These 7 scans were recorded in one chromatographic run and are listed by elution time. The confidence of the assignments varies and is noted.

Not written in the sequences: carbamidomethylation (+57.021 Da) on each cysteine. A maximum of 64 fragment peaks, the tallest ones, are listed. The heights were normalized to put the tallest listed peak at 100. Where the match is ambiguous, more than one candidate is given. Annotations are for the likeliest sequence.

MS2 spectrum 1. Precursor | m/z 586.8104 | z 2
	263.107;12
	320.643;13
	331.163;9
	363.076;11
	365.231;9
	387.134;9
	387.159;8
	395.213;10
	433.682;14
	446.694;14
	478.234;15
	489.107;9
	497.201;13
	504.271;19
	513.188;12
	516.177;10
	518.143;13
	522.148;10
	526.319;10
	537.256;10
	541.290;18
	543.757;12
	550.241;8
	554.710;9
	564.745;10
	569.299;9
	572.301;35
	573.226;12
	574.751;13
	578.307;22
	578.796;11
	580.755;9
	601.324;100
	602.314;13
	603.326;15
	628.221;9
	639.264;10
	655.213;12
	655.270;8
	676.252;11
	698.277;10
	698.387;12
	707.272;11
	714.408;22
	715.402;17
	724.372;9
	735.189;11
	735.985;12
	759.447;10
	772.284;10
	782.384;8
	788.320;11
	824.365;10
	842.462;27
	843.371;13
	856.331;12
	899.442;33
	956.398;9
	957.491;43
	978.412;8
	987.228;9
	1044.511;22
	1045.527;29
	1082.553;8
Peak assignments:
y5	601.324
y8	957.491
b5	572.301
b8	899.442
y7	842.462
y6	714.408
p-NH3(2+)	578.307
y9	1044.511
y4	504.271
b3	331.163
Call: KSN(+0.98)QIPTEVR (98%)
Mass error: -11.5 ppm | Neutral mass: 1171.606 Da | Order taken from the database: T7-E8, V9-R10

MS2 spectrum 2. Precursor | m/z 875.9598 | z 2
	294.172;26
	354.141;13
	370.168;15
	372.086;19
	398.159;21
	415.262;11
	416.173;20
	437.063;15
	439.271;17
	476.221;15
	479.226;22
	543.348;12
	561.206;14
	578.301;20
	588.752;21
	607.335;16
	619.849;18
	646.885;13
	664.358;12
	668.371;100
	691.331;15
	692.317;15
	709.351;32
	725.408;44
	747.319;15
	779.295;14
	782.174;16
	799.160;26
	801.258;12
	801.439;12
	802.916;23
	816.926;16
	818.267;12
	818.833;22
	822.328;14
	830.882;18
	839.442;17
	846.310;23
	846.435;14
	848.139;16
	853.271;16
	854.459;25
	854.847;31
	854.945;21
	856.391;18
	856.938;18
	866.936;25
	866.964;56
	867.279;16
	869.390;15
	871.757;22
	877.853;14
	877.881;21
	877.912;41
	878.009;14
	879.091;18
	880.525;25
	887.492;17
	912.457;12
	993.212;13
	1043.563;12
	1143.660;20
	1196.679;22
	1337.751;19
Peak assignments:
y11(2+)	668.371
p-H2O(2+)	866.964
y12(2+)	725.408
b7	709.351
y14-NH3(2+)	802.916
b4-H2O	398.159
b4	416.173
y10(2+)	619.849
b7-NH3	692.317
b7-H2O	691.331
y7-NH3	912.457
y4	543.348
y6	801.439
y3	415.262
Call: EATNPPVIQEEKPKK(+43.01) (50%) / EATNPPVIQEEKPK(+43.01)K (35%)
Neutral mass: 1749.905 Da

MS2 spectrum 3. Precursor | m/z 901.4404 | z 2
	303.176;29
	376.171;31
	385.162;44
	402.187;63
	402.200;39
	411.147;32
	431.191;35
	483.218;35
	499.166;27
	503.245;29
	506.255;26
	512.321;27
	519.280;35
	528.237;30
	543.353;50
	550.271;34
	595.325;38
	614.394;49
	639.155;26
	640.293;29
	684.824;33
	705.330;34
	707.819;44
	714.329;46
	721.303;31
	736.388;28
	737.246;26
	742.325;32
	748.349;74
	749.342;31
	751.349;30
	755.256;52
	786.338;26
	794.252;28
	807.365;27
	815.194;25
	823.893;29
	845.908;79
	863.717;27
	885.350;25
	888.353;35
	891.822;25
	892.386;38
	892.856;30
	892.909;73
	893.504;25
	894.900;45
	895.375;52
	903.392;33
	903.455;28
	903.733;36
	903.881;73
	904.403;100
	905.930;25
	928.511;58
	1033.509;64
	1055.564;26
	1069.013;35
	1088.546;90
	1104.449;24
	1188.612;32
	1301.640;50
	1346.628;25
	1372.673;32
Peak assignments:
y10	1088.546
p-NH3(2+)	892.909
y9	928.511
y5	543.353
y12	1301.640
y6	614.394
b8	714.329
b6-H2O	483.218
y13	1372.673
y14(2+)	736.388
Call: SGADVANVCNEAALIAAR (90%)
Mass error: -7.0 ppm | Neutral mass: 1800.866 Da | Order taken from the database: S1-D4, N7-V8, N10-A12, L14-R18

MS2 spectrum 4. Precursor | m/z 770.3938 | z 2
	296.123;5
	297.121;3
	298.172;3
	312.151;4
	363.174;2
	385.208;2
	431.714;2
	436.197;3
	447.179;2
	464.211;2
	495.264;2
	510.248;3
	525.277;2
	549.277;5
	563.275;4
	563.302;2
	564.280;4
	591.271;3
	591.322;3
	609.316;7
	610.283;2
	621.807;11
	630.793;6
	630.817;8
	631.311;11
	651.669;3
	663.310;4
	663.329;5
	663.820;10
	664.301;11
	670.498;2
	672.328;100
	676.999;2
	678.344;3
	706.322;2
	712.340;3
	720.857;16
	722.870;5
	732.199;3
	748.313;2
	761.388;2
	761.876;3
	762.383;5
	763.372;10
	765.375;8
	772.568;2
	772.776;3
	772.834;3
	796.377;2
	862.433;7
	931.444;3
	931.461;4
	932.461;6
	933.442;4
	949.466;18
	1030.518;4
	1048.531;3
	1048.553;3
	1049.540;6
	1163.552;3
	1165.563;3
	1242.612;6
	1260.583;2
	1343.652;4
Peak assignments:
y12(2+)	672.328
y13(2+)	720.857
y5	664.301
y11(2+)	621.807
y12-NH3(2+)	663.820
y6	763.372
y7	862.433
b6	609.316
y11	1242.612
y12-H2O(2+)	663.329
y4	549.277
p-NH3(2+) isotope	762.383
y10-H2O(2+)	564.280
y9	1030.518
y12	1343.652
y8	931.461
int(PDV)	312.151
b7	678.344
y3	436.197
b3	298.172
p-NH3(2+)	761.876
b6-H2O	591.322
y13-NH3(2+)	712.340
b5	510.248
p-H2O(2+)	761.388
Call: VPTPDVS(-18.01)VVDLTCR (45%) / VPTPD(-18.01)VSVVDLTCR (30%) / other (25%)
Neutral mass: 1538.773 Da

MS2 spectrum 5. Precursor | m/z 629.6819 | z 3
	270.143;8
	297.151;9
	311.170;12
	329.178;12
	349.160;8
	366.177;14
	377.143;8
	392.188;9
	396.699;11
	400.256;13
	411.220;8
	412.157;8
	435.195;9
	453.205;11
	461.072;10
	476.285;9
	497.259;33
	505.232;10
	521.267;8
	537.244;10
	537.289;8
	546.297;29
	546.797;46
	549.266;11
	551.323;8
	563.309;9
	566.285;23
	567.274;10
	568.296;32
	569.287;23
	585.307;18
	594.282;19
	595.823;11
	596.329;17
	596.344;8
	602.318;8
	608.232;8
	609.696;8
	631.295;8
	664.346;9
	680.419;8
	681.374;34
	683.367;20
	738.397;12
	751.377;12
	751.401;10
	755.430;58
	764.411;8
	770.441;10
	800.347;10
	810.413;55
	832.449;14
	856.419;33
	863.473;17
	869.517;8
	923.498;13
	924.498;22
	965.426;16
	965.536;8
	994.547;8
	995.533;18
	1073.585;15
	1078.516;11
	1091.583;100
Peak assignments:
y10	1091.583
y7	810.413
y6	681.374
y4	497.259
y5	568.296
y10(2+)	546.297
b6-H2O	566.285
y11(2+) isotope	596.329
y10-H2O	1073.585
y8	923.498
int(QS(-18.01)I)	311.170
y7-H2O(2+)	396.699
y11(2+)	595.823
b6-NH3	567.274
y6-NH3	664.346
int(VQS(-18.01))	297.151
y9	994.547
b3-H2O	270.143
int(PALE)	411.220
y10-H2O(2+)	537.289
Call: ISSVQS(-18.01)IVPALEIANAHR (15%) / IS(-18.01)SVQSIVPALEIANAHR (10%) / ISS(-18.01)VQSIVPALEIANAHR (10%) / other (65%)
Neutral mass: 1886.024 Da

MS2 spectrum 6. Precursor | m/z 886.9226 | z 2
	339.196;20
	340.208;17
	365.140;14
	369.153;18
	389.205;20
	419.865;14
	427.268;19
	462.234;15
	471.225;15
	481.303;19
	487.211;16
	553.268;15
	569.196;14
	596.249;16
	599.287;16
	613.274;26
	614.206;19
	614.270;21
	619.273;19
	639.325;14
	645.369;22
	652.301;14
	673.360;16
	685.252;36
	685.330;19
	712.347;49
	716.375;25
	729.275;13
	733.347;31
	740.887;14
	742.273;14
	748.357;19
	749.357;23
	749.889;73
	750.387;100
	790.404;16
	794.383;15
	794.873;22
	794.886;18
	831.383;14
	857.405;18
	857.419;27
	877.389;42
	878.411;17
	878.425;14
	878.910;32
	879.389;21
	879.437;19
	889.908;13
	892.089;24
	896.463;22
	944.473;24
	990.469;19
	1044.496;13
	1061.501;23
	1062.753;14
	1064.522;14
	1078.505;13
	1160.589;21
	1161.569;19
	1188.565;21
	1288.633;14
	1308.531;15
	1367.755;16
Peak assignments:
y12(2+) isotope	750.387
y12(2+)	749.889
b6	712.347
y6	877.389
b5	613.274
y8	1061.501
b8	896.463
y9	1160.589
y5	748.357
b8-NH3	879.437
y7	990.469
b5-NH3	596.249
y12-H2O(2+)	740.887
p-NH3(2+)	878.425
y10	1288.633
y8-NH3	1044.496
Call: NCPLQVALECLYHR (99%)
Mass error: -10.8 ppm | Neutral mass: 1771.831 Da | Order taken from the database: N1-C2, P3-L4, C10-R14

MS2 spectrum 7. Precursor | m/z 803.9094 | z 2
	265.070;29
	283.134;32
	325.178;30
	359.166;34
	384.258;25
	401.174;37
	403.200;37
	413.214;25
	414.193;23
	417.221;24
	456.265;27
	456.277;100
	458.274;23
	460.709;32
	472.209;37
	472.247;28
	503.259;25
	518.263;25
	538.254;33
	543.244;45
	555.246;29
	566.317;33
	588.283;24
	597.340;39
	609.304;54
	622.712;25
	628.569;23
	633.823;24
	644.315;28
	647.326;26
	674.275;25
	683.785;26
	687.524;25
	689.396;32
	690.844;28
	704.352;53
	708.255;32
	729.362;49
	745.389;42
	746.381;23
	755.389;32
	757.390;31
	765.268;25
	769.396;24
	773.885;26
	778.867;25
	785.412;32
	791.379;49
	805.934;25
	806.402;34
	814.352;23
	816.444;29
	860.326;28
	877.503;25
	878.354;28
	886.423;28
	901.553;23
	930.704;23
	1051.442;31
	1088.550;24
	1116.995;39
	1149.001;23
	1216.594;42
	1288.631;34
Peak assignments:
y9	704.352
y10	791.379
b13	1216.594
b6	745.389
b7	816.444
b8-NH3	886.423
y8	647.326
b4	518.263
b11	1088.550
Call: WFLANLASGGAAGATSL (90%)
Mass error: -6.8 ppm | Neutral mass: 1605.804 Da | Order taken from the database: W1-A4, N5-L6, G10-A11, A12-G13, A14-L17

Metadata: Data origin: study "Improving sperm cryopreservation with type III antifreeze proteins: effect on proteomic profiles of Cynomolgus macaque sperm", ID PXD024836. Washed sperm were sonicated in lysis buffer, and protein was quantified by BCA and digested with trypsin. Peptides were separated on a 25 cm C18 column with a nanoElute UHPLC and analysed label-free on a timsTOF Pro in PASEF mode. Conditions of this sample: organism: Macaca fascicularis; material: sperm. Enzyme: trypsin. What were the spectra measured on? timsTOF Pro.